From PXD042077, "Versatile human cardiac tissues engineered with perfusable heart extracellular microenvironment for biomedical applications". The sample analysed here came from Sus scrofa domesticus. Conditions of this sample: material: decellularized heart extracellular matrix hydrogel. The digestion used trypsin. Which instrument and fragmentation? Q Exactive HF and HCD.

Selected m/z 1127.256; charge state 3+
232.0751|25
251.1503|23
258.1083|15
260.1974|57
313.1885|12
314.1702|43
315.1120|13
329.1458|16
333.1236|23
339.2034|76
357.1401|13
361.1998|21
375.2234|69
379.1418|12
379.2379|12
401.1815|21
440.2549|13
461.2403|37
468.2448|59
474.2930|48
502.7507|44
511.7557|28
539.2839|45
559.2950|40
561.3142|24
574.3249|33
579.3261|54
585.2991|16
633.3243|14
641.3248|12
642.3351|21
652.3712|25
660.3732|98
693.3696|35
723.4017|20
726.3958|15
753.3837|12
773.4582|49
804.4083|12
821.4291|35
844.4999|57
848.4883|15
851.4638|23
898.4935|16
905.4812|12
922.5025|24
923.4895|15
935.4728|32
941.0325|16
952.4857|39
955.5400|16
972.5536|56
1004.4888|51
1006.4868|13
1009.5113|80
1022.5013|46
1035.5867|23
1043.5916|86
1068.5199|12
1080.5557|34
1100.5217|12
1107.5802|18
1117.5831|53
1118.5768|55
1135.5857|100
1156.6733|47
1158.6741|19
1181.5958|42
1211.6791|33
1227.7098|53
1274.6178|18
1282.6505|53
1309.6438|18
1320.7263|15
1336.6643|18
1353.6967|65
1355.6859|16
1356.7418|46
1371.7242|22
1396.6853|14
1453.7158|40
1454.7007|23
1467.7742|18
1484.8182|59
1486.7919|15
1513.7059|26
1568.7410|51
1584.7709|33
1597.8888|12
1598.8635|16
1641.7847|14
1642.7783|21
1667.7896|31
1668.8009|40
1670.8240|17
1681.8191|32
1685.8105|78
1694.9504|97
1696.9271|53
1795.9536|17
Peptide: HLQTVNQNSIFAC[+57.0215]ATPLQEALAQALWVDIK
Conf.: confident
PTMs: carbamidomethylation on C13; Formula: C151H239N41O45S; Monoisotopic mass: 3378.7394 Da; Matched intensity: 68%; Bonds covered: 24 of 29; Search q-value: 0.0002; Measured neutral mass: 3378.746 Da; Residues the ladder does not order: H1-L2, Q3-V5, C13-A14, I29-K30
Annotation: {"internal-AC[+57.0215]": 232.08, "b2": 251.15, "internal-QE": 258.11, "y2": 260.20, "internal-LAQ": 313.19, "internal-EAL": 314.17, "internal-C[+57.0215]AT-H2O": 315.11, "internal-QEA": 329.15, "internal-C[+57.0215]AT": 333.12, "internal-PLQ": 339.20, "b3-H2O": 361.20, "y3": 375.22, "internal-FAC[+57.0215]": 379.14, "internal-WVD": 401.18, "b8 2+": 468.24, "y4": 474.29, "b9-H2O 2+": 502.75, "b9 2+": 511.76, "internal-PLQEA": 539.28, "b10-H2O 2+": 559.30, "b5-H2O": 561.31, "b5": 579.33, "b11-NH3 2+": 633.32, "internal-PLQEAL": 652.37, "y5": 660.37, "b6": 693.37, "y6": 773.46, "b7-NH3": 804.41, "b7": 821.43, "y7": 844.50, "y16 2+": 898.49, "b8": 935.47, "y8": 972.55, "b9-H2O": 1004.49, "b9": 1022.50, "y9": 1043.59, "b19-NH3 2+": 1068.52, "b10-H2O": 1117.58, "b10-H2O iso1": 1118.58, "b10": 1135.59, "y10": 1156.67, "y11": 1227.71, "b11": 1282.65, "b12-NH3": 1336.66, "b12": 1353.70, "y12": 1356.74, "y13-NH3": 1467.77, "y13": 1484.82, "b14": 1584.77, "y14": 1597.89, "b15-H2O": 1667.79, "b15-NH3": 1668.80, "b15": 1685.81, "y15": 1694.95}